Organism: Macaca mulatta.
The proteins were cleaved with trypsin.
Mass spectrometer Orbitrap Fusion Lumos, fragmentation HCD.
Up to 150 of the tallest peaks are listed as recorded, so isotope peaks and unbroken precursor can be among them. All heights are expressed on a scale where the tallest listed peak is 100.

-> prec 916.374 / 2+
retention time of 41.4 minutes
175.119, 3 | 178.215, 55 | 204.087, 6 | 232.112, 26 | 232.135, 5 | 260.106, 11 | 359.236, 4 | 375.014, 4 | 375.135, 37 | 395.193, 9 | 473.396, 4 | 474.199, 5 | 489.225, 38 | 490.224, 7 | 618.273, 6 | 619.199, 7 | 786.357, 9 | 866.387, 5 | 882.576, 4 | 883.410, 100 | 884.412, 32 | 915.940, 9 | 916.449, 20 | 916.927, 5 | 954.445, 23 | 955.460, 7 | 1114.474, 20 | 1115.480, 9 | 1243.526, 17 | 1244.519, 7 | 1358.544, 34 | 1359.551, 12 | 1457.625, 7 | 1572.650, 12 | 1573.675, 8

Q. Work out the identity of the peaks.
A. 175.12: y1 | 489.23: y4 | 618.27: y5 | 786.36: y7 | 883.41: y8 | 954.45: y9 | 1114.47: y10 | 1243.53: y11 | 1358.54: y12 | 1457.63: y13 | 1572.65: y14 | 260.11: b2 | 375.14: b3 | 474.20: b4 | 866.39: y8-NH3 | 232.11: a2 | 395.19: int(PPAE) | 490.22: y4 13C | 884.41: y8 13C | 1115.48: y10 13C | 1244.52: y11 13C | 1359.55: y12 13C

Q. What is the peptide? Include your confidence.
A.
  C[+57.0215]VDVDEC[+57.0215]APPAEPC[+57.0215]GR	almost certain, 99%

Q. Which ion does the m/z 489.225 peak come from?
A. mz=489.225; ion=y4; description=the last 4 residues (PCGR), charge 1+

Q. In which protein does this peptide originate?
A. Fibulin-1 (FBLN1, F6PLV7), residues 354 to 369.

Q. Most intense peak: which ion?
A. mz=883.410; ion=y8; description=the last 8 residues (PPAEPCGR), charge 1+

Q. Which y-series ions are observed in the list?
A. y1, y4, y5, y7, y8, y9, y10, y11, y12, y13 and y14.